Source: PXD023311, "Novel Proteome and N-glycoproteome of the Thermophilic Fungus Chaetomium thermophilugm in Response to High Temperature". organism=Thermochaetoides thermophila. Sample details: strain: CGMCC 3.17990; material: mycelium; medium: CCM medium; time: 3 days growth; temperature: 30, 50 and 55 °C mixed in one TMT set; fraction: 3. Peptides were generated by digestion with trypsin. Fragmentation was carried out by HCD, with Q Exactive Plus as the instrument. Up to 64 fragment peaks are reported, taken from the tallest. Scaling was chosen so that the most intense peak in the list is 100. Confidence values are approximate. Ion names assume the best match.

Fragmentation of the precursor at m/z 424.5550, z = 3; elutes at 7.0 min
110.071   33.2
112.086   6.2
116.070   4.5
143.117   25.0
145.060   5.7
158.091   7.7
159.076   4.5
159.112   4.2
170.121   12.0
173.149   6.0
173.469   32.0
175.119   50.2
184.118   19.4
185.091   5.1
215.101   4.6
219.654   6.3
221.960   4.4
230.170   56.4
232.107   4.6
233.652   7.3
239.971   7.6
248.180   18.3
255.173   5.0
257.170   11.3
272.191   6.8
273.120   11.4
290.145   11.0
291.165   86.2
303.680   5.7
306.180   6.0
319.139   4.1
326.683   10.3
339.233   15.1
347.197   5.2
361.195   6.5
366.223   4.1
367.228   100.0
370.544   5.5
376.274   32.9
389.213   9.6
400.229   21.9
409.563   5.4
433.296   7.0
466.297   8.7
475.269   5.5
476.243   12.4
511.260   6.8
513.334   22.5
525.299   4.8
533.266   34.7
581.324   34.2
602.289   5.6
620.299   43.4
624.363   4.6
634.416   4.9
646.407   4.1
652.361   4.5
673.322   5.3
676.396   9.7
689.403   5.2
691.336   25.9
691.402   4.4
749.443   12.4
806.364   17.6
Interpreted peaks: immonium H at 110.071, immonium R-NH3 at 112.086, SG internal at 145.060, y1-NH3 at 158.091, AS internal at 159.076, y1 at 175.119, b1++ at 184.118, VD internal at 215.101, tag ion at 230.170, b2++ at 233.652, y2-NH3 at 273.120, y2 at 290.145, b3++ at 291.165, b4++ at 326.683, a1 at 339.233, b5-H2O++ at 361.195, b1 at 367.228, y3 at 389.213, b2 at 466.297, y4 at 476.243, y5 at 533.266, b3 at 581.324, y6-H2O at 602.289, y6 at 620.299, a4 at 624.363, b4 at 652.361, y7-H2O at 673.322, y7 at 691.336, y8 at 806.364
Sequence: (tmt)-HVDASGSVDR
Posterior probability: 99%
Could also be: n/a
Modifications: a TMT 6/10/11-plex tag on the N-terminus
Molecular formula: C49[13C]4H87N16[15N]O19
Calculated monoisotopic mass: 1270.6469 Da
Bond coverage: 9 of 9
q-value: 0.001
Protein: 40S ribosomal protein S19-like protein (CTHT_0071200, G0SFK8)
Organism: Chaetomium thermophilum
Measured neutral mass: 1270.643 Da
Order not fixed by the main ion series: none